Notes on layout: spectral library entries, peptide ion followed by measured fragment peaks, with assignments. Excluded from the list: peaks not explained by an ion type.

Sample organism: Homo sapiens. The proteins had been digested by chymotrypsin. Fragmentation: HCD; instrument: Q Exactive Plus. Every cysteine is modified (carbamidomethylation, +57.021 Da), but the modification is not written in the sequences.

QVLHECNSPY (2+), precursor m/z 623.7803
• 101.071=5% = a1
• 102.055=5% = E immonium
• 110.071=17% = H immonium
• 136.076=8% = Y immonium
• 157.097=4% = internal-SP-CO
• 182.081=9% = y1
• 185.092=6% = internal-SP
• 200.139=8% = a2
• 228.134=4% = b2
• 267.108=6% = internal-HE
• 279.133=100% = y2
• 366.166=7% = y3
• 432.195=4% = b7-H2O^2
• 461.250=5% = b4-NH3
• 475.711=7% = b8-H2O^2
• 589.304=4% = b5-H2O
• 590.292=7% = b5-NH3
• 607.324=6% = b5
• 750.319=6% = b6-NH3
• 864.369=8% = b7-NH3
• 881.389=5% = b7
• 950.412=13% = b8-H2O
• 951.400=17% = b8-NH3
• 968.422=11% = b8
Est. probability: 99%

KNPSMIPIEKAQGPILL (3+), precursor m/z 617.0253
• 132.102=47% = y1
• 155.081=7% = internal-GP
• 183.149=22% = internal-IP-CO
• 211.144=12% = internal-IP
• 226.118=11% = b2-NH3
• 243.146=12% = b2
• 245.186=63% = y2
• 268.165=5% = internal-GPI
• 298.122=6% = internal-PSM-H2O
• 316.132=17% = internal-PSM
• 340.187=8% = internal-PIE
• 427.228=6% = b4
• 429.216=28% = internal-PSMI
• 468.277=7% = internal-PIEK
• 541.242=9% = b5-NH3
• 558.270=41% = b5
• 589.857=6% = y11^2
• 596.332=6% = b11-H2O^2
• 643.357=8% = a6
• 653.346=9% = b6-H2O
• 654.329=28% = b6-NH3
• 667.378=9% = internal-PIEKAQ
• 671.354=100% = b6
• 689.365=7% = b13-NH3^2
• 697.877=30% = b13^2
• 793.933=6% = b15-H2O^2
• 802.944=26% = b15^2
• 859.479=6% = b16^2
• 881.484=8% = b8
• 968.563=7% = y9
• 1010.526=10% = b9
• 1178.711=11% = y11
Est. probability: 99%

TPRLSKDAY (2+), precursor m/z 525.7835
• 136.076=56% = Y immonium
• 182.081=83% = y1
• 199.107=9% = b2
• 253.118=52% = y2
• 390.721=51% = b7-H2O^2
• 399.727=72% = b7^2
• 426.239=19% = b8-H2O^2
• 435.245=100% = b8^2
• 475.261=16% = y8^2
• 516.775=25% = p-H2O^2
• 555.326=15% = b5
• 683.420=40% = b6
• 798.444=51% = b7
• 869.481=14% = b8
Est. probability: 99%